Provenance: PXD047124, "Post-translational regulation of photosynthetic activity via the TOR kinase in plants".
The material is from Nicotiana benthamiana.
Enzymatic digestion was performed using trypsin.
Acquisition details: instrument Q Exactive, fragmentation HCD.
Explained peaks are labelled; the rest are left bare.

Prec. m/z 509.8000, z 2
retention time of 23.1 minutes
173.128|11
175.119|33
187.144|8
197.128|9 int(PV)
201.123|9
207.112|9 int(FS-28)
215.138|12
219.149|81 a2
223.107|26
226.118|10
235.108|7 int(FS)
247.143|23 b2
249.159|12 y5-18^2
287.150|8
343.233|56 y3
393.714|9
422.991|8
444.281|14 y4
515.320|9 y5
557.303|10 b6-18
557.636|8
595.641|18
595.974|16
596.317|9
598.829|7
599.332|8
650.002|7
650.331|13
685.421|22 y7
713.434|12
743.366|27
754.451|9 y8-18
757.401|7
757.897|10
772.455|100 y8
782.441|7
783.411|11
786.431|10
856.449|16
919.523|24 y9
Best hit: VFSGLATPVK, 99%
Formula: C48H79N11O13; Theoretical neutral mass: 1017.5859 Da; Mass error: -0.4 ppm; Explained intensity: 55%; Cleavages seen: 6 of 9; Neutral mass: 1017.585 Da; Stretches of unproven order: G4-L5, P8-K10